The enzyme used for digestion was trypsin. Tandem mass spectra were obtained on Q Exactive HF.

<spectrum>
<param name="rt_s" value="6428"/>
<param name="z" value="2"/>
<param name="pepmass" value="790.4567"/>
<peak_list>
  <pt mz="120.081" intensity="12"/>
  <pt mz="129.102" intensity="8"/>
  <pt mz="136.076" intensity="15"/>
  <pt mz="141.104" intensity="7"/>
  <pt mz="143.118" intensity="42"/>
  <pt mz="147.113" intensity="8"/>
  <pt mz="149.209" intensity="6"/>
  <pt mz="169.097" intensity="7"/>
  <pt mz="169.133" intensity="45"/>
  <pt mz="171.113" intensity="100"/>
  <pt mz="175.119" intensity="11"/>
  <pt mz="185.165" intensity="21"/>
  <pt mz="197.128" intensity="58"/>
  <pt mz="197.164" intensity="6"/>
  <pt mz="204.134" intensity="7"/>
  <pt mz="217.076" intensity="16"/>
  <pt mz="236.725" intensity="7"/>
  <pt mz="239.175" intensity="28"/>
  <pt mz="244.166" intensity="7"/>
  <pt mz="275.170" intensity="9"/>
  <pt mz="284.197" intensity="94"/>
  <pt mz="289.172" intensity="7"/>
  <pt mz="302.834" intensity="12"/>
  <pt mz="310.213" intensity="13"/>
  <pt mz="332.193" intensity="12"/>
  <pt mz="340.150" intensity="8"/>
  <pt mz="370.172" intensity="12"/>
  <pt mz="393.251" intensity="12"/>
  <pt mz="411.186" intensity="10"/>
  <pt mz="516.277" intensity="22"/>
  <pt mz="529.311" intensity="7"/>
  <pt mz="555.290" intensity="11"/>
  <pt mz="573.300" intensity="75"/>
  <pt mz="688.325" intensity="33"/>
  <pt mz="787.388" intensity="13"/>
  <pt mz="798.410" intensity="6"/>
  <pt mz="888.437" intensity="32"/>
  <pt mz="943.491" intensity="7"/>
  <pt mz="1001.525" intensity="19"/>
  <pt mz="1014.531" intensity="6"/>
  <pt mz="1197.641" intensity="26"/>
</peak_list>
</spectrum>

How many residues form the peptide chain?
Residue count: 17.

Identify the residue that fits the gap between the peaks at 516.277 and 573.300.
Taking the difference yields 57.023, in agreement with glycine (G), residue mass 57.021.

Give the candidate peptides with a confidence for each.
AVIVPVITVDGPSGAGK (confidence 99%)

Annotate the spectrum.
{"129.102": "y1-H2O", "143.118": "a2", "147.113": "y1", "169.133": "VP-CO internal", "171.113": "b2", "197.128": "VP internal", "204.134": "y2", "275.170": "y3", "284.197": "b3", "310.213": "IVP internal", "332.193": "y4", "370.172": "PSGAG internal", "516.277": "y6", "555.290": "y7-H2O", "573.300": "y7", "688.325": "y8", "787.388": "y9", "888.437": "y10", "1001.525": "y11", "1197.641": "y13"}

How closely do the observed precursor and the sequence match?
Compared with the calculated m/z (790.4563), the error amounts to +0.5 ppm.